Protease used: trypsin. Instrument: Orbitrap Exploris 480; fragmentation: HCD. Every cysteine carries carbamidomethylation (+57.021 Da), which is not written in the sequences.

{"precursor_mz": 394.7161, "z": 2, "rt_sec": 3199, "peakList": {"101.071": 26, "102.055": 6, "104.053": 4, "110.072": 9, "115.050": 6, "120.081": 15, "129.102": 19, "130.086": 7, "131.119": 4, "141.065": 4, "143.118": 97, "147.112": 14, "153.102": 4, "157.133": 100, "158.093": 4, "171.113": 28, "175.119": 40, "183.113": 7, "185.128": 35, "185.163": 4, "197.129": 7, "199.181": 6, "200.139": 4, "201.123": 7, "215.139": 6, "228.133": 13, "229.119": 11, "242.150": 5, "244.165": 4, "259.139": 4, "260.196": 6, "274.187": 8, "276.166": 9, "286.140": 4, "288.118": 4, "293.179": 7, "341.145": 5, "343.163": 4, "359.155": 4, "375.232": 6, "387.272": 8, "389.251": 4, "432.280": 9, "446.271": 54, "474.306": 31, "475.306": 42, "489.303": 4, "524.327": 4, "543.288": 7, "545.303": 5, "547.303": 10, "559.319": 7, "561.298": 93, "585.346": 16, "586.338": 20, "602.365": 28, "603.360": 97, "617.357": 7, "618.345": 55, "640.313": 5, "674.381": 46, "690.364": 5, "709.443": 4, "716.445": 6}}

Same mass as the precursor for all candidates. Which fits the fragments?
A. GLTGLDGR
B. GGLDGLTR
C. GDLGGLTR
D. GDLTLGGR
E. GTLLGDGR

It is B, GGLDGLTR.

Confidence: 99%
Fragment annotation: [(115.050, "b2"), (158.093, "y1-NH3"), (175.119, "y1"), (200.139, "a3"), (228.133, "b3"), (259.139, "y2-NH3"), (276.166, "y2"), (286.140, "internal GLD"), (343.163, "b4"), (389.251, "y3"), (446.271, "y4"), (543.288, "y5-H2O"), (561.298, "y5"), (674.381, "y6")]